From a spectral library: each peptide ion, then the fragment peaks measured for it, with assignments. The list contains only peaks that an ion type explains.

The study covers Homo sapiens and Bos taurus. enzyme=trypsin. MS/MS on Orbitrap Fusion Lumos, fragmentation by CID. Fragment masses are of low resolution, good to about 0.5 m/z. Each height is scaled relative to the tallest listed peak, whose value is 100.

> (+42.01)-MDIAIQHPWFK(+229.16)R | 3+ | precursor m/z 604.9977
402.12	36	b3
475.13	15	b8(2+)
481.82	58	y5(2+)
550.78	31	y6(2+)
614.36	21	y7(2+)
670.89	24	y8(2+)
706.41	100	y9(2+)
763.38	32	y10(2+)
820.94	27	y11(2+)
Assignment confidence: secure, 99%

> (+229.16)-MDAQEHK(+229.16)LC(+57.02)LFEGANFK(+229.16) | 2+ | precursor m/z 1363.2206
476.31	38	b2
523.44	25	y2
637.46	27	y3
675.40	28	b4
765.51	100	y5
766.52	43	y5 13C
804.42	57	b5
805.43	28	b5 13C
894.53	37	y6
895.53	20	y6 13C
941.50	32	b6
942.50	21	b6 13C
961.57	20	y12(2+)
1041.59	61	y7
1042.61	35	y7 13C
1125.65	99	y15(2+)
1154.64	34	y8
1155.62	25	y8 13C
1298.67	73	b7
1299.69	55	b7 13C
1314.72	45	y9
1315.68	45	y9 13C
1411.76	45	b8
1412.79	41	b8 13C
1427.76	56	y10
1428.72	54	y10 13C
1684.85	21	b10
1685.86	24	b10 13C
1784.98	28	y11
1785.92	33	y11 13C
1921.99	27	y12
Assignment confidence: secure, 99%